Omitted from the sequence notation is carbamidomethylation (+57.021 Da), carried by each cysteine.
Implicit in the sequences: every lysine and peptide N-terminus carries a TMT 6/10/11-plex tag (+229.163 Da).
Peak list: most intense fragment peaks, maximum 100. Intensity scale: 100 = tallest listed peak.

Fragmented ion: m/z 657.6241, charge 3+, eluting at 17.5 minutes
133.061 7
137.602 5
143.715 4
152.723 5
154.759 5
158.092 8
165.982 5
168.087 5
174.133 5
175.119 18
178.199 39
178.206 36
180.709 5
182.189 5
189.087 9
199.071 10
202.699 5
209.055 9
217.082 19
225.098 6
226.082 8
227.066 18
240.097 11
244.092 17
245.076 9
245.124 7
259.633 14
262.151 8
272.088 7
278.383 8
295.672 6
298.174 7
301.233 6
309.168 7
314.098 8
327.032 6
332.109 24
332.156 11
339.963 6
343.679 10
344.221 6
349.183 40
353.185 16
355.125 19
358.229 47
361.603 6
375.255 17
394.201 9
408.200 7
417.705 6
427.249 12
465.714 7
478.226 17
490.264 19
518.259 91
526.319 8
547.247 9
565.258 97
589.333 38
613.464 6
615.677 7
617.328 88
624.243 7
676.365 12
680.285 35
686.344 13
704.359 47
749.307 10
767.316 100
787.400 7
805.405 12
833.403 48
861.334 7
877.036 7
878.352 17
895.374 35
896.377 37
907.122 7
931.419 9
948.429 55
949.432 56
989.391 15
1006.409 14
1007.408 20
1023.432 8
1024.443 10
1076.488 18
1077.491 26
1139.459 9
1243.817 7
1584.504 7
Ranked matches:
- QCVSEDQQSDSESSR - 99%
Mods: only the fixed ones
Elemental formula: C72[13C]4H124N23[15N]O35S
Error: +0.9 ppm
Backbone bonds with an ion: 14 of 14
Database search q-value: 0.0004
Protein's organism: Mus musculus
Assignments:
158.09: y(1)-NH3
175.12: y(1)
189.09: int(SE-CO)
199.07: int(SE-H2O)
217.08: int(SE)
227.07: int(ED-H2O)
244.09: int(DQ)
245.08: int(ED)
245.12: y(2)-NH3
262.15: y(2)
314.10: int(SED-H2O)
332.11: int(SED)
332.16: y(3)-NH3
349.18: y(3)
358.23: b(1)
478.23: y(4)
490.26: a(2)
518.26: b(2)
547.25: y(5)-H2O
565.26: y(5)
589.33: a(3)
617.33: b(3)
676.37: a(4)
680.29: y(6)
686.34: b(4)-H2O
704.36: b(4)
749.31: y(7)-H2O
767.32: y(7)
805.41: a(5)
833.40: b(5)
878.35: y(8)-NH3
895.37: y(8)
896.38: y(8) iso1
948.43: b(6)
949.43: b(6) iso1
1006.41: y(9)-NH3
1023.43: y(9)
1024.44: y(9) iso1
1076.49: b(7)

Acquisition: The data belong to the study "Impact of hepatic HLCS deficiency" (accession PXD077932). Material from Mus musculus was analysed. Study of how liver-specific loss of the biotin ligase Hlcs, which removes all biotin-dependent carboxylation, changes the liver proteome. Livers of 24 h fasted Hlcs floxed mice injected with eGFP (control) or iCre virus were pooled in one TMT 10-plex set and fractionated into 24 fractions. Recorded for this sample: run type: fraction series; material: liver; genotype: Hlcs floxed; time: 24 h fasted; tmt mix: eGFP-injected control and iCre-injected Hlcs liver knockout; fraction: 23. Proteolysis was carried out with trypsin. Measured on Orbitrap Fusion Lumos (HCD).